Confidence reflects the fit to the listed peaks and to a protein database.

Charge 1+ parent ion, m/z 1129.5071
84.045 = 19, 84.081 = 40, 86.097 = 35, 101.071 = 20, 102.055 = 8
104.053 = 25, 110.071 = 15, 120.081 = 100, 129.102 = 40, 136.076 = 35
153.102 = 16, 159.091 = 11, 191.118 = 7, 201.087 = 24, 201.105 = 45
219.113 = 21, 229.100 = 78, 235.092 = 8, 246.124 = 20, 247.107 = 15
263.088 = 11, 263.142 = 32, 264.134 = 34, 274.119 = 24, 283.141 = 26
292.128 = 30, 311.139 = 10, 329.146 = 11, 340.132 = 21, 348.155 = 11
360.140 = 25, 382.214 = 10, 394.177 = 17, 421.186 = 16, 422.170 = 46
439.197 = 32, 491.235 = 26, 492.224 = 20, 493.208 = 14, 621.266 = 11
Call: QYFAEPMML (99%)
Mods: none
Chemical formula: C52H76N10O14S2
Theoretical neutral mass: 1128.4984 Da
Mass error: +1.3 ppm
Explained intensity: 72%
Bonds covered: 5 of 8
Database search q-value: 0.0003
Observed mass: 1128.500 Da
What each peak is:
84.045 = 19 imm E-H2O, 84.081 = 40 ?, 86.097 = 35 imm L/I, 101.071 = 20 a1, 102.055 = 8 imm E
104.053 = 25 imm M, 110.071 = 15 ?, 120.081 = 100 imm F, 129.102 = 40 ?, 136.076 = 35 imm Y
153.102 = 16 ?, 159.091 = 11 ?, 191.118 = 7 internal FA-CO, 201.087 = 24 internal AE, 201.105 = 45 internal PM-CO
219.113 = 21 internal FA, 229.100 = 78 internal PM, 235.092 = 8 internal MM-CO, 246.124 = 20 ?, 247.107 = 15 ?
263.088 = 11 internal MM, 263.142 = 32 y2, 264.134 = 34 a2, 274.119 = 24 ?, 283.141 = 26 internal YF-CO
292.128 = 30 b2, 311.139 = 10 internal YF, 329.146 = 11 ?, 340.132 = 21 ?, 348.155 = 11 internal FAE
360.140 = 25 internal PMM, 382.214 = 10 ?, 394.177 = 17 y3, 421.186 = 16 ?, 422.170 = 46 ?
439.197 = 32 b3, 491.235 = 26 y4, 492.224 = 20 b4-H2O, 493.208 = 14 b4-NH3, 621.266 = 11 b5-H2O

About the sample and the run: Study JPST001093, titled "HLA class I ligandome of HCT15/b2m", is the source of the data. The sample comes from Homo sapiens. The analysis was done without digesting the sample with a protease. Which instrument? Q Exactive.